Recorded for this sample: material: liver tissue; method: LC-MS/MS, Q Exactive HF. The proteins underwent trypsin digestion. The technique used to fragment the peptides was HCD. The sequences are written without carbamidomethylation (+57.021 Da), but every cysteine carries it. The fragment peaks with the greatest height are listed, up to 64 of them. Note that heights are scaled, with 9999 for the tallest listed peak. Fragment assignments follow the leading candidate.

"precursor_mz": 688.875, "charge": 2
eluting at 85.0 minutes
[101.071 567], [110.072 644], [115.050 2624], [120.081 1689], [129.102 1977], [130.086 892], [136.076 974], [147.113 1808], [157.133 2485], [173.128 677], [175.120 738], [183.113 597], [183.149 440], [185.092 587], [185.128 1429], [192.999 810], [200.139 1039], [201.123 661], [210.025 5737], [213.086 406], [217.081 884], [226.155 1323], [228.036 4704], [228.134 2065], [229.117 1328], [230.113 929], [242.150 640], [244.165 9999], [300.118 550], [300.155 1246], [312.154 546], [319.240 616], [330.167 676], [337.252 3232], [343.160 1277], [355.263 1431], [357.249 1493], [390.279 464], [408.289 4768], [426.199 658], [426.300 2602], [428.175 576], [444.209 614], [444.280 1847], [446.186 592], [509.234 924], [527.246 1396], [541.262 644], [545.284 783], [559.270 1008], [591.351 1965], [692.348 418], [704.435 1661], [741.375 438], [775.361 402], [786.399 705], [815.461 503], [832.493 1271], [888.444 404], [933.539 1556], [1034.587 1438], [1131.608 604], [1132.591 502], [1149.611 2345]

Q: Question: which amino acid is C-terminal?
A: Lysine, symbol K.

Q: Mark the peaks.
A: y(1) at 147.113; y(2) at 244.165; y(3) at 357.249; y(4) at 444.280; y(5) at 591.351; y(6) at 704.435; y(7) at 832.493; y(8) at 933.539; y(9) at 1034.587; y(10) at 1149.611; b(1) at 115.050; b(2) at 228.134; b(3) at 343.160; b(4) at 444.209; b(7) at 786.399; y(1)-H2O at 129.102; y(1)-NH3 at 130.086; y(2)-H2O at 226.155; y(7)-NH3 at 815.461; y(10)-H2O at 1131.608; y(10)-NH3 at 1132.591; b(4)-H2O at 426.199; b(5)-H2O at 527.246; a(2) at 200.139; int SL-CO at 173.128; int SL-H2O at 183.113; int SL at 201.123; int DT at 217.081; int ID at 229.117; int TQ at 230.113; int QL at 242.150; int IDT-H2O at 312.154; int IDT at 330.167; int DTTQ at 446.186; Q immonium at 101.071; F immonium at 120.081

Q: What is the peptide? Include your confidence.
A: [+43.0058]-AIDTTQLFSLPK
How sure: 0.99